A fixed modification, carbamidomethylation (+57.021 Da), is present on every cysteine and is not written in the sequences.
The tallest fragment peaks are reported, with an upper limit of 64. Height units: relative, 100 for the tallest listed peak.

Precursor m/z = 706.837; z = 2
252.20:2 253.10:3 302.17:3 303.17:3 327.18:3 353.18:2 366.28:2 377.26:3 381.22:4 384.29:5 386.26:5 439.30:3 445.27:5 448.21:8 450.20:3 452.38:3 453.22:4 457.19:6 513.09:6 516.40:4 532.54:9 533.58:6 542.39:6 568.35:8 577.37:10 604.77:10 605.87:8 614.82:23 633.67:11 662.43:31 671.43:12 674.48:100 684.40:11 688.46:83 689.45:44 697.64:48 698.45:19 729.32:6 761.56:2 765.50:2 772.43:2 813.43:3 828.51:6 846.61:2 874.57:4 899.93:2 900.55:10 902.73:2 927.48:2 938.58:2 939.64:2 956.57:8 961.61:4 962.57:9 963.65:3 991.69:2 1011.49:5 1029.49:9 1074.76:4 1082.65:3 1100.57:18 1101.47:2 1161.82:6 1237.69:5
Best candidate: ALKAESEVQHDDA
P(correct): 0.99
Next best: none
Mods: none | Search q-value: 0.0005 | Taxon: Staphylococcus aureus | Order taken from the database: H10-D11, D12-A13
Identified fragments:
y3-H2O: 302.17
b4-H2O: 366.28
b4: 384.29
y4-H2O: 439.30
y4: 457.19
y5-NH3: 568.35
b11^2+: 604.77
y11^2+: 614.82
b12^2+ or y12-H2O^2+: 662.43
y12^2+: 671.43
y6: 684.40
precursor-H2O^2+: 697.64
b7: 729.32
y7: 813.43
b8: 828.51
y8: 900.55
b9-H2O: 938.58
b9-NH3: 939.64
b9: 956.57
y9-H2O: 1011.49
y9: 1029.49
y10: 1100.57
y10 isotope: 1101.47

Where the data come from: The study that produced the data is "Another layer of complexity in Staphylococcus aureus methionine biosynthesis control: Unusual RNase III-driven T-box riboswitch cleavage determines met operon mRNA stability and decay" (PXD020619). The sample is from Staphylococcus aureus subsp. aureus str. Newman. Glass-bead lysis, TCEP reduction, iodoacetamide alkylation, tryptic in-solution digest, C18 ZipTip desalting; nanoLC (20 cm C18, 180 min acetonitrile gradient) on Orbitrap Elite/Velos Pro, full scan at 60,000 resolution, top-20 CID MS/MS in ion trap. Sample details: strain: Newman; material: cells; medium: chemically defined medium without methionine; treatment: methionine addition after methionine deprivation; dose: 10 mM methionine. Enzyme used for proteolysis: trypsin. Fragment m/z values are accurate only to about 0.5.